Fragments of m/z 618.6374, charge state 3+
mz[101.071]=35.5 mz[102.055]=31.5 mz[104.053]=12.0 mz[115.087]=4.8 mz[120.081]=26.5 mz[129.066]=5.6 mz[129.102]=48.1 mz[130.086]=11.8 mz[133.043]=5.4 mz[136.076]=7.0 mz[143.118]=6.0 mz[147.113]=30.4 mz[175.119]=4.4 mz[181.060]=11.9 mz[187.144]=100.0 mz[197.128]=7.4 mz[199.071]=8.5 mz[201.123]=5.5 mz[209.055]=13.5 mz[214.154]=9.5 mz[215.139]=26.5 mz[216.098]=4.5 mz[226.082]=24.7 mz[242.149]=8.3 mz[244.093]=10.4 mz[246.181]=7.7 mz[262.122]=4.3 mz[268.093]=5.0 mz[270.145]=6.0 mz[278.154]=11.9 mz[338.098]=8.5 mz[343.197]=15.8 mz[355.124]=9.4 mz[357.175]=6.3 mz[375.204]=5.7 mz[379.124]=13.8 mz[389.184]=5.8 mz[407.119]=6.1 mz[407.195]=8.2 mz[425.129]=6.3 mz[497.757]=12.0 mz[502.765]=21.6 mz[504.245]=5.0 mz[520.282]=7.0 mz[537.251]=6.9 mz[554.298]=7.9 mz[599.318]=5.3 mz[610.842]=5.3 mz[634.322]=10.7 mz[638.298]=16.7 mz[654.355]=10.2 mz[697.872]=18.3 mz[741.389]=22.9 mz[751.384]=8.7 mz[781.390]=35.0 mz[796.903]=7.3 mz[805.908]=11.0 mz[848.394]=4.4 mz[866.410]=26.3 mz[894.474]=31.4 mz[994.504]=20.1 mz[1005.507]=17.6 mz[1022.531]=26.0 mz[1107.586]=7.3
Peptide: ENESSSLIKDLTC[+57.0215]MVK
Confidence: 0.99
Alternative assignments: -
Chemical formula: C76H132N20O29S2
Precursor error: -0.4 ppm
Bonds covered: 13 of 15
Taxon: Homo sapiens
Order not shown by the fragments: E1-N2, C13-M14
Ions assigned:
* 102.055 = a1
* 104.053 = Imm-M
* 129.102 = y1-H2O
* 130.086 = y1-NH3
* 133.043 = Imm-C(cam)
* 147.113 = y1
* 216.098 = a2
* 226.082 = b2-H2O
* 244.093 = b2
* 246.181 = y2
* 355.124 = b3-H2O
* 497.757 = y8 2+
* 537.251 = y4
* 554.298 = y9 2+
* 610.842 = y10 2+
* 638.298 = y5
* 654.355 = y11 2+
* 697.872 = y12 2+
* 741.389 = y13 2+
* 751.384 = y6
* 796.903 = y14-H2O 2+
* 805.908 = y14 2+
* 848.394 = y7-H2O
* 866.410 = y7
* 994.504 = y8
* 1107.586 = y9

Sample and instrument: The sample is from Homo sapiens. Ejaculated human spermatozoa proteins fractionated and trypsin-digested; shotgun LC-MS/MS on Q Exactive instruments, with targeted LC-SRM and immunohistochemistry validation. The sample: material: ejaculated spermatozoa. Protease used: trypsin. Method used for fragmentation: HCD.